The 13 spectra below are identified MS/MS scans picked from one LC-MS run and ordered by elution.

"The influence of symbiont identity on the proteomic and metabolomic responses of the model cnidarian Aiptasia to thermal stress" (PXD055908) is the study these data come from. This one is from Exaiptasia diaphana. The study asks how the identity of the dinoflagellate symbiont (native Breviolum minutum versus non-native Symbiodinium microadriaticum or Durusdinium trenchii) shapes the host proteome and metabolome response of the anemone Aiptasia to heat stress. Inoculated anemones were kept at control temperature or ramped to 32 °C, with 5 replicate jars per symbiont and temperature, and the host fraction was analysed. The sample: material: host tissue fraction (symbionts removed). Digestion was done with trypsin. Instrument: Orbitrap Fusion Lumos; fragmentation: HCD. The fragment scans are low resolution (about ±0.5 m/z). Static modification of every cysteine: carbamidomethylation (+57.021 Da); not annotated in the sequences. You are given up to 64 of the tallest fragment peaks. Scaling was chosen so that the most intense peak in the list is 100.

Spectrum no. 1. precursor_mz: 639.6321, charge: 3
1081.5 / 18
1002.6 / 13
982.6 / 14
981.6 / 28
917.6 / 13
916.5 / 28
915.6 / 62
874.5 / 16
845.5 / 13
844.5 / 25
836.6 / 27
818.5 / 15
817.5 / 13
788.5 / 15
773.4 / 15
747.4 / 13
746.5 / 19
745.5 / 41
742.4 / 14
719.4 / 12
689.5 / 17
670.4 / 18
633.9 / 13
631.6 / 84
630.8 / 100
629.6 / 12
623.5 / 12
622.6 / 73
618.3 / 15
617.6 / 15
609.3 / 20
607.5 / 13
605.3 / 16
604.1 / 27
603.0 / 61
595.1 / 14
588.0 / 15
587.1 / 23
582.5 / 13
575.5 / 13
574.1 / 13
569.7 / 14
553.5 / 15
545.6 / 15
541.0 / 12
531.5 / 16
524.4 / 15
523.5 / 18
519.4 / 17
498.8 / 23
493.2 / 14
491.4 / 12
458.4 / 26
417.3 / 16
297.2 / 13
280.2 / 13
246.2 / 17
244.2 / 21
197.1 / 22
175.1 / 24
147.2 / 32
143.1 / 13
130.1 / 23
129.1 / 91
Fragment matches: 147.2 = y1 +K; 246.2 = y2 +V; 719.4 = y6; 818.5 = y7 +V; 915.6 = y8 +P; 458.4 = y8++; 630.8 = y11++ +DTK; 244.2 = b4++; 874.5 = b8; 1002.6 = b9 +K; 836.6 = b15++; 129.1 = y1-H2O; 633.9 = p-H2O+++; 916.5 = y8 13C
Rank 1: KEDNGNDTKPVDENDVK [99%]
Calculated monoisotopic mass: 1915.8759 Da | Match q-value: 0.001 | Species: Exaiptasia diaphana | Measured neutral mass: 1915.874 Da

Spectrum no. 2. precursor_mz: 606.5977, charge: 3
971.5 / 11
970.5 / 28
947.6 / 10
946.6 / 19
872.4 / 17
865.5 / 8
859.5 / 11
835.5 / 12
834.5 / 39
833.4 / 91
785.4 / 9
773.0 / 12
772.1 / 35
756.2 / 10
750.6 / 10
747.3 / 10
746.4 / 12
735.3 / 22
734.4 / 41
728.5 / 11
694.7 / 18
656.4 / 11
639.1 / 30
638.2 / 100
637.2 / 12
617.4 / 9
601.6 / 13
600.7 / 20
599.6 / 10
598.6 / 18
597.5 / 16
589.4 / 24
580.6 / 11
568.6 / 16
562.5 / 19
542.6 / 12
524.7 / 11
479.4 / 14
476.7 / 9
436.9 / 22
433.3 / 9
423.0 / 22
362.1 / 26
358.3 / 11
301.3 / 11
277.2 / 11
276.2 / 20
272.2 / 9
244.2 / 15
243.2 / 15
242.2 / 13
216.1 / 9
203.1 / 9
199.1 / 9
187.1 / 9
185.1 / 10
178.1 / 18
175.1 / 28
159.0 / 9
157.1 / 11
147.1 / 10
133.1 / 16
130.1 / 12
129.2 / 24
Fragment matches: 147.1 = y1 +K; 244.2 = y2 +P; 301.3 = y3 +G; 358.3 = y4 +G; 617.4 = y6 +CV; 746.4 = y7 +E; 833.4 = y8 +S; 946.6 = y9 +L; 542.6 = y10++ +H; 728.5 = y13++ +KED; 772.1 = y14++ +S; 276.2 = b2 +DC; 872.4 = b7; 436.9 = b7++; 129.2 = y1-H2O; 834.5 = y8 13C; 947.6 = y9 13C
Rank 1: DCSKEDHLSECVGGPK [99%]
Calculated monoisotopic mass: 1816.7720 Da | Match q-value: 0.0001 | Species: Exaiptasia diaphana | Measured neutral mass: 1816.771 Da

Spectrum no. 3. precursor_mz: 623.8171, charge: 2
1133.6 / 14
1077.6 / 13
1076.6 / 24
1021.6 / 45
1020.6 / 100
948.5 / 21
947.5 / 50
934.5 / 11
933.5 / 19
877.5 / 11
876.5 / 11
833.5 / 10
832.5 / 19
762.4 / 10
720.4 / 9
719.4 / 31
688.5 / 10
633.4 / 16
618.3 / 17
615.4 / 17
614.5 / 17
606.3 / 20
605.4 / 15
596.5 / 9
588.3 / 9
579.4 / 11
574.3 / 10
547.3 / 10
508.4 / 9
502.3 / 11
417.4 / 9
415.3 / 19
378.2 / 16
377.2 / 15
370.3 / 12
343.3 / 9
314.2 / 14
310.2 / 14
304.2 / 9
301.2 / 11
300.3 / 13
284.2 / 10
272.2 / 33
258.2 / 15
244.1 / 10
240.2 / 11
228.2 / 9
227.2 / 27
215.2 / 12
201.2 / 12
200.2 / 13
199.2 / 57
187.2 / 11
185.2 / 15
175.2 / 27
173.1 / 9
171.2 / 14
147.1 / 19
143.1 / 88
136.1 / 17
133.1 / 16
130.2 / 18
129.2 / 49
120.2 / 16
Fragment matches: 175.2 = y1 +R; 304.2 = y2 +E; 417.4 = y3 +I; 633.4 = y5 +SE; 762.4 = y6 +E; 876.5 = y7 +N; 933.5 = y8 +G; 1020.6 = y9 +S; 1133.6 = y10 +L; 227.2 = b2 +IL; 314.2 = b3 +S; 614.5 = b6 +GNE; 596.5 = b6-H2O; 199.2 = a2; 343.3 = a4; 934.5 = y8 13C; 1021.6 = y9 13C
Rank 1: ILSGNESEIER [99%]
Calculated monoisotopic mass: 1245.6201 Da | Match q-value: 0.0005 | Measured neutral mass: 1245.620 Da

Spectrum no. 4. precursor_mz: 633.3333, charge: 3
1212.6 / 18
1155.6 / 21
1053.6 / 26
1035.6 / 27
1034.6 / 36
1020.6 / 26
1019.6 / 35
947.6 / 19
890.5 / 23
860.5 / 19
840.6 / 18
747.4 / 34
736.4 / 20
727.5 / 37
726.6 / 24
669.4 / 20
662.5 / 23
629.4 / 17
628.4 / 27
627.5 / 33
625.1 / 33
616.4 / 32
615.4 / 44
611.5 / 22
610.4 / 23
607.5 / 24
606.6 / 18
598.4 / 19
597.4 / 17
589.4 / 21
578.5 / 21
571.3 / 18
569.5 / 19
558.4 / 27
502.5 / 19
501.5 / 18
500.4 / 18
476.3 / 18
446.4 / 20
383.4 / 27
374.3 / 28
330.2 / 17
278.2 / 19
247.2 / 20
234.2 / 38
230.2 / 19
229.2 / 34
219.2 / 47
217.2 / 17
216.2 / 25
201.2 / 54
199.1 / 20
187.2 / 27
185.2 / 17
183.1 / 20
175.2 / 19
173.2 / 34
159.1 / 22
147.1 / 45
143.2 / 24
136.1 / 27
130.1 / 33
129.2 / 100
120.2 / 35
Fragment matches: 147.1 = y1 +K; 234.2 = y2 +S; 446.4 = y4 +VI; 747.4 = y7 +DGE; 860.5 = y8 +L; 947.6 = y9 +S; 1034.6 = y10 +S; 383.4 = b7++; 476.3 = b9++ +VS; 662.5 = b13++; 129.2 = y1-H2O; 216.2 = y2-H2O; 330.2 = y3-NH3; 615.4 = y6-NH3; 199.1 = b2-H2O; 610.4 = b6-H2O; 374.3 = y7++ or b7-H2O++; 558.4 = y5-NH3 or y11-H2O++; 627.5 = p-H2O+++; 1035.6 = y10 13C
Rank 1: ESSKPVHVSSLDGEVISK [99%]
Calculated monoisotopic mass: 1896.9793 Da | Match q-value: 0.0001 | Species: Exaiptasia diaphana | Measured neutral mass: 1896.978 Da

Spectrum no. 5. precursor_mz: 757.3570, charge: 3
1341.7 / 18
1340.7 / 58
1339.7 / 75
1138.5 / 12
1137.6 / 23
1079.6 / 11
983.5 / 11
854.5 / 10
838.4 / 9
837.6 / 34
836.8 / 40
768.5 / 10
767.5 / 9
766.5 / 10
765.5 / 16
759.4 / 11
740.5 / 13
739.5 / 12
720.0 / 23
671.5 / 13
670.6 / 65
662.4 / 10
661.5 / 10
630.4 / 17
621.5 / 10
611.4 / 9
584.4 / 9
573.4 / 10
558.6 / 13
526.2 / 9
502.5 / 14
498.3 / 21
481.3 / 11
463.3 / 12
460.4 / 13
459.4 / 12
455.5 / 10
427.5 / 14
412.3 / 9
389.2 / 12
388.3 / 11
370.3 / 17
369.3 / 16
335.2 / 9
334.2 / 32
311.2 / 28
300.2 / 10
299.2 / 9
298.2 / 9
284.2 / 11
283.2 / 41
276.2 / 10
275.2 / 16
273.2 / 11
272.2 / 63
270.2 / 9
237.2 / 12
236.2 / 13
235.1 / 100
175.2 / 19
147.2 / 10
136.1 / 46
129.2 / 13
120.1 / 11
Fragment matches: 175.2 = y1 +R; 502.5 = y4 +QAQ; 630.4 = y5 +Q; 767.5 = y6 +H; 854.5 = y7 +S; 983.5 = y8 +E; 1339.7 = y12; 670.6 = y12++; 720.0 = y13++ +V; 526.2 = y14+++ +H; 836.8 = y15++ +P; 558.6 = y15+++; 311.2 = b2 +YF; 412.3 = b3 +T; 661.5 = y12-H2O++; 481.3 = b4-H2O; 283.2 = a2; 120.1 = immonium F; 136.1 = immonium Y; 1340.7 = y12 13C
Rank 1: YFTSVPHVPGSDESHQQAQR [99%]
Calculated monoisotopic mass: 2269.0512 Da | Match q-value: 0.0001 | Measured neutral mass: 2269.049 Da

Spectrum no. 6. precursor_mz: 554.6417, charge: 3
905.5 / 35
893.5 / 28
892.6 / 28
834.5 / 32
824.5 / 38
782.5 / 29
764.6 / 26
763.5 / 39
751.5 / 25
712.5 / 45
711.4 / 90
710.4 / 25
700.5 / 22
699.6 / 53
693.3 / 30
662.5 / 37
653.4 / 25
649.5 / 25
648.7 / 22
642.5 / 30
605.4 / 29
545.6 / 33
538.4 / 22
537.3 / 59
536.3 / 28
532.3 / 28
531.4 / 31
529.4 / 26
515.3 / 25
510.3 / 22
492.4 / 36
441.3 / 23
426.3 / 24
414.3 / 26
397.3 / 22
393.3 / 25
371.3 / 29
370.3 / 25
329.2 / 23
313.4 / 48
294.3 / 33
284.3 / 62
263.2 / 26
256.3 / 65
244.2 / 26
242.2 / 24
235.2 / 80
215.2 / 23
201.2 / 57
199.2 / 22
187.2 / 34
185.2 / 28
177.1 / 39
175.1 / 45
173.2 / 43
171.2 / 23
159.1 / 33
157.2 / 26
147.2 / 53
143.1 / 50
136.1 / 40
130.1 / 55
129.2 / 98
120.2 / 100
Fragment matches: 147.2 = y1 +K; 294.3 = y2 +F; 393.3 = y3 +V; 492.4 = y4 +V; 605.4 = y5 +L; 662.5 = y6 +G; 763.5 = y7 +T; 892.6 = y8 +E; 653.4 = y12++; 414.3 = b4; 642.5 = b6 +DL; 129.2 = y1-H2O; 397.3 = b4-NH3; 441.3 = b8-H2O++; 201.2 = a2; 329.2 = a3; 529.4 = b5 or b10++; 120.2 = immonium F
Rank 1: VEKGDLQETGLVVFK [99%]
Calculated monoisotopic mass: 1660.9036 Da | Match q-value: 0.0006 | Measured neutral mass: 1660.903 Da

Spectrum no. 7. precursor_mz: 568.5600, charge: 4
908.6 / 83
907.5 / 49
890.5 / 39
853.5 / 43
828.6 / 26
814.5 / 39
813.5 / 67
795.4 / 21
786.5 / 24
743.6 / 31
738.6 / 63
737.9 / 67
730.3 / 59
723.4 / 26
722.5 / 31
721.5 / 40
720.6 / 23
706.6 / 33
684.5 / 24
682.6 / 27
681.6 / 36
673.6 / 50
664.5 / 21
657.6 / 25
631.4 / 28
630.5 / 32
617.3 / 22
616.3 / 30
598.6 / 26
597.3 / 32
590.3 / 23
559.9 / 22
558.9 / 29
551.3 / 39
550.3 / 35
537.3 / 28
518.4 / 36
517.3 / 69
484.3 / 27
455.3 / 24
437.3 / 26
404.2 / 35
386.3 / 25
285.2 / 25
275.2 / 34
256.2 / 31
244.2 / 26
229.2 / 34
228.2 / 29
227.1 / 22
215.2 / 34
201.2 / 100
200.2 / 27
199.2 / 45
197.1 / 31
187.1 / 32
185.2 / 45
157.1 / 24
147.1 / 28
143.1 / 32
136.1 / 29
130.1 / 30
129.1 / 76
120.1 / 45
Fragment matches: 147.1 = y1 +K; 275.2 = y3 +AG; 404.2 = y4 +E; 517.3 = y5 +I; 616.3 = y6 +V; 537.3 = y10++; 673.6 = y13++ +SGK; 730.3 = y14++ +L; 229.2 = b2 +LD; 484.3 = b4 +RV; 597.3 = b5 +I; 684.5 = b6 +S; 813.5 = b7 +E; 657.6 = b12++; 828.6 = b15++ +VNE; 129.1 = y1-H2O; 386.3 = y4-H2O; 664.5 = y13-H2O++; 795.4 = b7-H2O; 201.2 = a2; 814.5 = b7 13C
Rank 1: LDRVISELSGKDVNEVIEAGK [99%]
Calculated monoisotopic mass: 2270.2118 Da | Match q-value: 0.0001 | Species: Exaiptasia diaphana | Measured neutral mass: 2270.211 Da

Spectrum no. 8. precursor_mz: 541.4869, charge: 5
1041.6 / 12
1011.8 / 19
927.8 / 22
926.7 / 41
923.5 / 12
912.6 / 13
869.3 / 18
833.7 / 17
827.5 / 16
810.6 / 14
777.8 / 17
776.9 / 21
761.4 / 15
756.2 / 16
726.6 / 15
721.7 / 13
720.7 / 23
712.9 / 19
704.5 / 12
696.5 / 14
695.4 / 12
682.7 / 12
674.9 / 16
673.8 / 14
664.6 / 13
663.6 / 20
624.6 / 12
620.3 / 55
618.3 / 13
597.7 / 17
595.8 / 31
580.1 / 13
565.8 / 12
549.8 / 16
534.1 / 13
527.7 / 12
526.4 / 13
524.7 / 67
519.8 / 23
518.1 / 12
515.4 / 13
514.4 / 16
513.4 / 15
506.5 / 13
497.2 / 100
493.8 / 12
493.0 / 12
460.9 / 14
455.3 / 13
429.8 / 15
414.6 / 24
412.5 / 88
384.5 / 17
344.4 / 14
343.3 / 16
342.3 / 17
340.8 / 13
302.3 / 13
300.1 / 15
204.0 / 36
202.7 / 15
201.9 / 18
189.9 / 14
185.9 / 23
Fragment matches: 726.6 = y6; 827.5 = y7 +T; 1041.6 = y9 +DV; 720.7 = y12++ +NHF; 776.9 = y13++ +L; 833.7 = y14++ +L; 869.3 = y15++ +A; 1011.8 = y18++ +GID; 519.8 = b10++; 926.7 = y16++ or y8
Rank 1: EVPDKIGIDALLNHFDVTEHIEAK [98%]
Calculated monoisotopic mass: 2702.3915 Da | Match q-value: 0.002 | Measured neutral mass: 2702.398 Da

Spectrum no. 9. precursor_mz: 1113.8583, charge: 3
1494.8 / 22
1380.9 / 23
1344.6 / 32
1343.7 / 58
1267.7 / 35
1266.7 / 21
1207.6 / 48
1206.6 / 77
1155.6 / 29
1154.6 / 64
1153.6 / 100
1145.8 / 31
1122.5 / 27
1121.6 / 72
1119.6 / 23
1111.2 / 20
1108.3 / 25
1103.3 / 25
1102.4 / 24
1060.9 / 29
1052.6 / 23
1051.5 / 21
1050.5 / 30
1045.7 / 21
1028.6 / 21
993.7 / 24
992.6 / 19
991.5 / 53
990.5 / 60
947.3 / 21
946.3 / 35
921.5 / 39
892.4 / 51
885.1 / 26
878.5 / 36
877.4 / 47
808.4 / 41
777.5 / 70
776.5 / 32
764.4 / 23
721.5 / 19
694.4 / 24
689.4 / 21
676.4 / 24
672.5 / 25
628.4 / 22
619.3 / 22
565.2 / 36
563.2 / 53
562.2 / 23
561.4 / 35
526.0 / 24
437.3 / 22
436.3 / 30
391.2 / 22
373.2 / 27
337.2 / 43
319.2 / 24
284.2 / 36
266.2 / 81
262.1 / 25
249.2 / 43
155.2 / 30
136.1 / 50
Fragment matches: 262.1 = y2 +DK; 391.2 = y3 +E; 563.2 = y5 +GD; 676.4 = y6 +L; 777.5 = y7 +T; 892.4 = y8 +D; 991.5 = y9 +V; 1119.6 = y10 +Q; 1206.6 = y11 +S; 1343.7 = y12 +H; 672.5 = y12++; 885.1 = y16++; 1028.6 = y19++ +ASE; 1145.8 = y21++ +AY; 266.2 = b2 +HQ; 337.2 = b3 +A; 436.3 = b4 +V; 565.2 = b5 +E; 694.4 = b6 +E; 808.4 = b7 +N; 921.5 = b8 +I; 1050.5 = b9 +E; 526.0 = b9++; 1121.6 = b10 +A; 561.4 = b10++; 1111.2 = b20++; 373.2 = y3-H2O; 249.2 = b2-NH3; 319.2 = b3-H2O; 764.4 = y14++ or y21+++; 1266.7 = y23++ or b11-H2O; 136.1 = immonium Y; 992.6 = y9 13C; 1051.5 = b9 13C; 1122.5 = b10 13C; 1207.6 = y11 13C; 1344.6 = y12 13C
Rank 1: HQAVEENIEAYASEIQALHSQVDTLGDEDK [99%]
Calculated monoisotopic mass: 3338.5539 Da | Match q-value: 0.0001 | Measured neutral mass: 3338.553 Da

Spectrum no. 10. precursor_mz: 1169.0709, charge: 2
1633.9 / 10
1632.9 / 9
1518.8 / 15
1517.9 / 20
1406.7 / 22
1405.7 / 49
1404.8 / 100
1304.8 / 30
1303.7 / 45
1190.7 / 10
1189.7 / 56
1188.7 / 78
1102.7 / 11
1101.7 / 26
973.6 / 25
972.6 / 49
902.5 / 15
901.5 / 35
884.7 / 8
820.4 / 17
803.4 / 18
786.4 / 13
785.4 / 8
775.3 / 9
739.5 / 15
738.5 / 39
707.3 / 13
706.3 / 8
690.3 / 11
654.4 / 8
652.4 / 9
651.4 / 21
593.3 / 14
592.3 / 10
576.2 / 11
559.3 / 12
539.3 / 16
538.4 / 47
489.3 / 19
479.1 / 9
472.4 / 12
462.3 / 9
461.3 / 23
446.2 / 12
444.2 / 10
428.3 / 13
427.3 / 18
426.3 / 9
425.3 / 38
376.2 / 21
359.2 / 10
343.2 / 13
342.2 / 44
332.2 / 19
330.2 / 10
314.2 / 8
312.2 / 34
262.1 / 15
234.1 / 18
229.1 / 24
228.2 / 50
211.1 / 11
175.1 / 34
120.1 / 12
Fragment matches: 175.1 = y1 +R; 312.2 = y2 +H; 425.3 = y3 +L; 538.4 = y4 +L; 651.4 = y5 +I; 738.5 = y6 +S; 901.5 = y7 +Y; 972.6 = y8 +A; 1101.7 = y9 +E; 1188.7 = y10 +S; 1303.7 = y11 +D; 1404.8 = y12 +T; 1517.9 = y13 +I; 1632.9 = y14 +D; 228.2 = b2 +IN; 342.2 = b3 +N; 489.3 = b4 +F; 576.2 = b5 +S; 820.4 = b7 +ED; 211.1 = b2-NH3; 472.4 = b4-NH3; 559.3 = b5-NH3; 803.4 = b7-NH3; 314.2 = a3; 461.3 = a4; 120.1 = immonium F; 426.3 = y3 13C; 539.3 = y4 13C; 652.4 = y5 13C; 739.5 = y6 13C; 902.5 = y7 13C; 973.6 = y8 13C; 1102.7 = y9 13C; 1189.7 = y10 13C; 1304.8 = y11 13C; 1405.7 = y12 13C; 1518.8 = y13 13C; 1633.9 = y14 13C
Rank 1: INNFSEDITDSEAYSILLHR [99%]
Calculated monoisotopic mass: 2336.1285 Da | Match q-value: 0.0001 | Species: Exaiptasia diaphana | Measured neutral mass: 2336.127 Da

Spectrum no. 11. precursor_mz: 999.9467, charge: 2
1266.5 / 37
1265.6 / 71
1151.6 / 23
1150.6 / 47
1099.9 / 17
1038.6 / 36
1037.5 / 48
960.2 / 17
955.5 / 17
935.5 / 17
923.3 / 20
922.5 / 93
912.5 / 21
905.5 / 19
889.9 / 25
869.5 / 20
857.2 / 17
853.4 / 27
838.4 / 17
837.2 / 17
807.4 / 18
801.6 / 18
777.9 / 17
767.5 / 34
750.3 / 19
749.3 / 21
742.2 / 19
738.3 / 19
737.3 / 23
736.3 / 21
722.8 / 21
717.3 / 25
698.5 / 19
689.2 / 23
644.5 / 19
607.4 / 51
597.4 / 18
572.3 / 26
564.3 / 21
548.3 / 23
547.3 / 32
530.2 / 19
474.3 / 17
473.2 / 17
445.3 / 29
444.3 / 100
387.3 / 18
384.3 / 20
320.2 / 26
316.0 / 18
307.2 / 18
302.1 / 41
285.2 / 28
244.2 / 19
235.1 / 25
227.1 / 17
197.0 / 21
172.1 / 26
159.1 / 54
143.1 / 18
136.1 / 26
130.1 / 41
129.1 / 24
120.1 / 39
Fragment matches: 444.3 = y4; 607.4 = y5 +Y; 736.3 = y6 +E; 922.5 = y7 +W; 1037.5 = y8 +D; 1150.6 = y9 +L; 1265.6 = y10 +D; 302.1 = b2 +WD; 564.3 = b4 +FD; 120.1 = immonium F; 136.1 = immonium Y; 445.3 = y4 13C; 923.3 = y7 13C; 1038.6 = y8 13C; 1151.6 = y9 13C; 1266.5 = y10 13C
Rank 1: WDFDGLDLDWEYPATR [99%]
Calculated monoisotopic mass: 1997.8796 Da | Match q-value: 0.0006 | Species: Exaiptasia diaphana | Measured neutral mass: 1997.879 Da

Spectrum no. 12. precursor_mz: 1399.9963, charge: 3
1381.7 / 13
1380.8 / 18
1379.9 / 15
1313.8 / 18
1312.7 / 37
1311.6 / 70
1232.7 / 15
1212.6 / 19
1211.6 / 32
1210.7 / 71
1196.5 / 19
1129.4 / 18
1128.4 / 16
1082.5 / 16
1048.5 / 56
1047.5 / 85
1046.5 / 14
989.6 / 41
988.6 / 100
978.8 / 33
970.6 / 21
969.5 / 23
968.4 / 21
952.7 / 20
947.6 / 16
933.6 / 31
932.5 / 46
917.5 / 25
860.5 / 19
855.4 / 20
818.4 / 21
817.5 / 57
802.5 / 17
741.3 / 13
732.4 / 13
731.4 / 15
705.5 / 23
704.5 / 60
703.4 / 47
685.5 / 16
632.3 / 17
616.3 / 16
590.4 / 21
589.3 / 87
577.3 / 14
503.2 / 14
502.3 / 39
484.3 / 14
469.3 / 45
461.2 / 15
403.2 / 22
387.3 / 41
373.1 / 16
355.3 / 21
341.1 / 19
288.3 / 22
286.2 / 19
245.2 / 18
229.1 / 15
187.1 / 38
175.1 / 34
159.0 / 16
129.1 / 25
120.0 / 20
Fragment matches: 175.1 = y1 +R; 288.3 = y2 +I; 387.3 = y3 +V; 502.3 = y4 +D; 589.3 = y5 +S; 704.5 = y6 +D; 817.5 = y7 +L; 932.5 = y8 +D; 1047.5 = y9 +D; 1210.7 = y10 +Y; 1311.6 = y11 +T; 187.1 = b2 +SV; 286.2 = b3 +V; 917.5 = b9; 988.6 = b10 +A; 1232.7 = b12 +PF; 1379.9 = b13 +F; 978.8 = b18++; 1128.4 = b21++ +NNA; 484.3 = y4-H2O; 355.3 = b4-H2O; 373.1 = b4 or b7++; 120.0 = immonium F; 503.2 = y4 13C; 590.4 = y5 13C; 705.5 = y6 13C; 818.4 = y7 13C; 933.6 = y8 13C; 989.6 = b10 13C; 1048.5 = y9 13C; 1211.6 = y10 13C; 1312.7 = y11 13C
Rank 1: SVVSFKPTAAPFFSFDNLNNATEDSLSTYDDLDSDVIR [99%]
Calculated monoisotopic mass: 4196.9702 Da | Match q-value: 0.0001 | Species: Exaiptasia diaphana | Measured neutral mass: 4196.967 Da

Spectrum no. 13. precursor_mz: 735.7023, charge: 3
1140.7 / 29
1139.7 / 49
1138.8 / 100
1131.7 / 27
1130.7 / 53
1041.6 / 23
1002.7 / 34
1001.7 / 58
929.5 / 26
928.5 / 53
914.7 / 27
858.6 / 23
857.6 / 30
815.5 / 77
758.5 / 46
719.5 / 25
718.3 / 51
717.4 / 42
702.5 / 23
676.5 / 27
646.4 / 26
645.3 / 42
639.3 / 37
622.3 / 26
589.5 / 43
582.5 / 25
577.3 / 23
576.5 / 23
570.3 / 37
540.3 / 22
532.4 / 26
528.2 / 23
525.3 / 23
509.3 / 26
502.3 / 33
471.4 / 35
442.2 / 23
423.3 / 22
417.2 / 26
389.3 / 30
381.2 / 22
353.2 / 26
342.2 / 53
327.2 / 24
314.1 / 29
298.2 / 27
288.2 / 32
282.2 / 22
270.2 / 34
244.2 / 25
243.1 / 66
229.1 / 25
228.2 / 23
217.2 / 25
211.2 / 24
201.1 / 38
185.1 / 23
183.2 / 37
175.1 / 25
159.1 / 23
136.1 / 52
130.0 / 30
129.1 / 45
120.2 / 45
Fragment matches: 175.1 = y1 +R; 288.2 = y2 +L; 532.4 = y4 +DE; 645.3 = y5 +I; 758.5 = y6 +L; 857.6 = y7 +V; 928.5 = y8 +A; 1041.6 = y9 +I; 1138.8 = y10 +P; 570.3 = y10++; 201.1 = b2 +[Acetyl]-AS; 417.2 = b4 +SE; 639.3 = b12++; 525.3 = b10-H2O++; 270.2 = y2-H2O or b3-H2O; 136.1 = immonium Y; 929.5 = y8 13C; 1139.7 = y10 13C
Rank 1: [Acetyl]-ASSEGDDSLYPIAVLIDELR [99%]
Calculated monoisotopic mass: 2204.0849 Da | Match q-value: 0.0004 | Species: Exaiptasia diaphana | Measured neutral mass: 2204.085 Da